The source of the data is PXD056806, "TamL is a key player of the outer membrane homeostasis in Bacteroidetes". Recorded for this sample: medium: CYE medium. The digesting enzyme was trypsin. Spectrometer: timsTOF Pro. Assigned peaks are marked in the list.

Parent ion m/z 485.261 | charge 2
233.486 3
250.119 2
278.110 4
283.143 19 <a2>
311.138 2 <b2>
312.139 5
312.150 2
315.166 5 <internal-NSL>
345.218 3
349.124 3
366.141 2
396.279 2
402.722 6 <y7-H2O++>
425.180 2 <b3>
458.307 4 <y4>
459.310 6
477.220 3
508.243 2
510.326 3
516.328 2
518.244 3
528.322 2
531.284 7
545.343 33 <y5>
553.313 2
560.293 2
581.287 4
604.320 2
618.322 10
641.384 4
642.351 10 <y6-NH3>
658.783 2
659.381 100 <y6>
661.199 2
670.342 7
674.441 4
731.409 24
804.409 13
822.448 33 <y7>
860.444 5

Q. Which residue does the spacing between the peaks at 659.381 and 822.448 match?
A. The separation is 163.067, consistent with tyrosine (Y) at residue mass 163.063.

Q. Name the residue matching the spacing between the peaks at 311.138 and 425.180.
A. The residue mass of asparagine (N) is 114.043, which matches the gap of 114.042.

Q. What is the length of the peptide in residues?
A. 8 residues long.

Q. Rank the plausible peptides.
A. FYNSLAVR, high